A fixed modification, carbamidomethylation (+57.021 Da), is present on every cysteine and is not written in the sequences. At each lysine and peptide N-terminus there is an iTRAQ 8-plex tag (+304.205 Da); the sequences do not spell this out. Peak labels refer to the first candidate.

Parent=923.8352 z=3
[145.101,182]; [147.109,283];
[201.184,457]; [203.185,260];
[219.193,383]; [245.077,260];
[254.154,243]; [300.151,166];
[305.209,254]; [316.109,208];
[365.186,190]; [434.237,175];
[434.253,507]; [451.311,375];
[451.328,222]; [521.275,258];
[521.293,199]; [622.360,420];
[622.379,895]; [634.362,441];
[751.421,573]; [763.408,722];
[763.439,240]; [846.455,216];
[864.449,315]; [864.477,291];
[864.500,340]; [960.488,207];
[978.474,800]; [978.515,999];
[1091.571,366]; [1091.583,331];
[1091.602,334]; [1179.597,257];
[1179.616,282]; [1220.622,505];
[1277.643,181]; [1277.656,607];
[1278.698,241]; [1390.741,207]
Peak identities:
451.311 → y1 +K
622.379 → y3 +GN
751.421 → y4 +E
864.500 → y5 +L
1179.616 → y8 +DEA
1278.698 → y9 +V
434.253 → b1 +E
521.293 → b2 +S
634.362 → b3 +L
763.408 → b4 +E
864.449 → b5 +T
978.515 → b6 +N
1091.583 → b7 +L
1220.622 → b8 +E
1277.656 → b9 +G
1390.741 → b10 +L
846.455 → b5-18
960.488 → b6-18
245.077 → internal DE
305.209 → intact tag
Proposed peptide: ESLETNLEGLTVDEALEGNK
Confidence: possible, 50%
Next best: ESLETNLEGLTVDEAIEGNK, possible, 50%
Measured neutral mass: 2768.484 Da

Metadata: Species: Arachis hypogaea. Sample details: run type: fraction series; material: shell; extract: high-pH reversed-phase peptide fraction; itraq channels: mixed treatment conditions. The digestion used trypsin. Spectra from TripleTOF 5600.